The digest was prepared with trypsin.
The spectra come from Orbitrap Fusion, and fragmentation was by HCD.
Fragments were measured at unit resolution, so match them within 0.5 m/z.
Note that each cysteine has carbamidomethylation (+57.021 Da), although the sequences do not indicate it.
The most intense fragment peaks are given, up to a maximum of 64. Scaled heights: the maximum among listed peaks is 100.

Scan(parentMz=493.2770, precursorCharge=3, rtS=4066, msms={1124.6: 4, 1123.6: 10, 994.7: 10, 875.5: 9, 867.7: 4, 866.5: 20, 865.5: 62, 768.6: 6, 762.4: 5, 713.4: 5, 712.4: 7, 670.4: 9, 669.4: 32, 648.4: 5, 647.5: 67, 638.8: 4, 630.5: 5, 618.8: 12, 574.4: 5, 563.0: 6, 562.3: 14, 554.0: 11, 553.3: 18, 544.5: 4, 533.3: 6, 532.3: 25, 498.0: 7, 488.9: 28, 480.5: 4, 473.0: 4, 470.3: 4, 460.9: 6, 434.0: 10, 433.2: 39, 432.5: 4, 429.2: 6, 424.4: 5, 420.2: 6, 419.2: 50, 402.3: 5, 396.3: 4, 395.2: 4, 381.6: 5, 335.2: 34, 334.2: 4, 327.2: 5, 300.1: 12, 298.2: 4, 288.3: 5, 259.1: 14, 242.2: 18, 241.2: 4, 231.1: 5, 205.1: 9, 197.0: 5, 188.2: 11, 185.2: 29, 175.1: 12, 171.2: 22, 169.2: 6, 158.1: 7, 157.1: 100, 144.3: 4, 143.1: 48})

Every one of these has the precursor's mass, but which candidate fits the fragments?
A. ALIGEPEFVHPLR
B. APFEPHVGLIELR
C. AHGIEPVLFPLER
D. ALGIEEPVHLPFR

Choice D, ALGIEEPVHLPFR. Matched b and y ions stand at 11 for A, 4 for B, 1 for C and 16 for D.

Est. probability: 99%
Peak identities:
175.1 y1 +R
419.2 y3 +PF
532.3 y4 +L
669.4 y5 +H
335.2 y5++
768.6 y6 +V
865.5 y7 +P
433.2 y7++
994.7 y8 +E
498.0 y8++
1123.6 y9 +E
562.3 y9++
618.8 y10++ +I
647.5 y11++ +G
185.2 b2 +AL
242.2 b3 +G
402.3 y3-NH3
488.9 y8-H2O++
553.3 y9-H2O++
298.2 b6-H2O++
327.2 a4
157.1 y1-H2O or a2
420.2 y3 M+1
533.3 y4 M+1
670.4 y5 M+1
866.5 y7 M+1
1124.6 y9 M+1